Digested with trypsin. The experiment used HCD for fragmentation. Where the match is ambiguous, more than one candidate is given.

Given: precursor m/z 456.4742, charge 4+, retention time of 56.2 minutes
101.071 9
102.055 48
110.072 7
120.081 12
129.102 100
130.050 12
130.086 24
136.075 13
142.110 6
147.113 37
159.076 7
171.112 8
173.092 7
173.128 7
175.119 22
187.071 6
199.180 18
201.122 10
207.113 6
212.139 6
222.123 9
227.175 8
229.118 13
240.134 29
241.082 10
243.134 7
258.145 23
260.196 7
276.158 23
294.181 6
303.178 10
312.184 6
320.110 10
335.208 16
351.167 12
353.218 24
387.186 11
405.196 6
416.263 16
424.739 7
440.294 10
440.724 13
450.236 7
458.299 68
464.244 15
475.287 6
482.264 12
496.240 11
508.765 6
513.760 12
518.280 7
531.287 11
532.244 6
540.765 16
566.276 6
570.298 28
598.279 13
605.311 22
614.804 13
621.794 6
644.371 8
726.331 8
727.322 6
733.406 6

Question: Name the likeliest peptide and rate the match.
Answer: QKLEEDAEM(+15.99)KSLEEK
Probability correct: 99%

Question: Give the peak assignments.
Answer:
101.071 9 a1
102.055 48 immonium E
110.072 7 unknown
120.081 12 b2-H2O²⁺
129.102 100 y1-H2O
130.050 12 unknown
130.086 24 y1-NH3
136.075 13 unknown
142.110 6 unknown
147.113 37 y1
159.076 7 unknown
171.112 8 unknown
173.092 7 unknown
173.128 7 unknown
175.119 22 unknown
187.071 6 unknown
199.180 18 unknown
201.122 10 unknown
207.113 6 unknown
212.139 6 unknown
222.123 9 unknown
227.175 8 unknown
229.118 13 unknown
240.134 29 b2-NH3
241.082 10 unknown
243.134 7 unknown
258.145 23 y2-H2O
260.196 7 unknown
276.158 23 y2
294.181 6 unknown
303.178 10 unknown
312.184 6 unknown
320.110 10 unknown
335.208 16 unknown
351.167 12 unknown
353.218 24 b3-NH3
387.186 11 y3-H2O
405.196 6 y3
416.263 16 unknown
424.739 7 unknown
440.294 10 unknown
440.724 13 y7²⁺
450.236 7 unknown
458.299 68 unknown
464.244 15 unknown
475.287 6 unknown
482.264 12 b4-NH3
496.240 11 y8-H2O²⁺
508.765 6 y9-CH4SO²⁺
513.760 12 unknown
518.280 7 y4
531.287 11 unknown
532.244 6 unknown
540.765 16 y9²⁺
566.276 6 y10-CH4SO²⁺
570.298 28 unknown
598.279 13 y10²⁺
605.311 22 y5
614.804 13 unknown
621.794 6 unknown
644.371 8 unknown
726.331 8 b6-NH3
727.322 6 y12²⁺
733.406 6 y6

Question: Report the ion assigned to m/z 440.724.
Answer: Assignment for m/z 440.724: y7²⁺, i.e. the last 7 residues (MKSLEEK), charge 2+.

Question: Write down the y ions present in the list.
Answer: y1, y2, y3, y4, y5, y6, y7, y9, y10 and y12.

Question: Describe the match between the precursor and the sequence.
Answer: Computed m/z 456.4739, giving +0.6 ppm error.

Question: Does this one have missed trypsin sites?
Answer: 2 missed: after K2 and K10.